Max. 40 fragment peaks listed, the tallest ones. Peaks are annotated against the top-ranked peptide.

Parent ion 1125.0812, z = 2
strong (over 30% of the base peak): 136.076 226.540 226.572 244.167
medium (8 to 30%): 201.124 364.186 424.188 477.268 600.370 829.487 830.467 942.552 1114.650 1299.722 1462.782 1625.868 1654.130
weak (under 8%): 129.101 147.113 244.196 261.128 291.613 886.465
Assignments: 129.101 y1-H2O, 136.076 imm. Y, 147.113 y1, 201.124 b2, 244.167 y2, 261.128 int(IM[Oxidation]), 364.186 b3, 424.188 int(YIM[Oxidation]), 477.268 b4, 600.370 y6, 829.487 y9, 942.552 y10, 1114.650 y12, 1299.722 y14, 1462.782 y15, 1625.868 y16
Assignment: SLYIM[Oxidation]YYNATALSAAGISVPK
Confidence: confident
Modifications: oxidation on M5 | Theoretical neutral mass: 2248.1450 Da | Mass error: +1.3 ppm | Explained intensity: 56% | Bonds covered: 12 of 20 | Order not fixed by the main ion series: S1-L2, N8-A9, T10-A11, S13-A15, G16-V19

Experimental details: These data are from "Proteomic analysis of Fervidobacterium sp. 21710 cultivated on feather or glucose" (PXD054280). The sample: organism: Fervidobacterium sp; strain: DSM 21710; genome: CP126500. Digested with trypsin. Instrument: Orbitrap Exploris 480.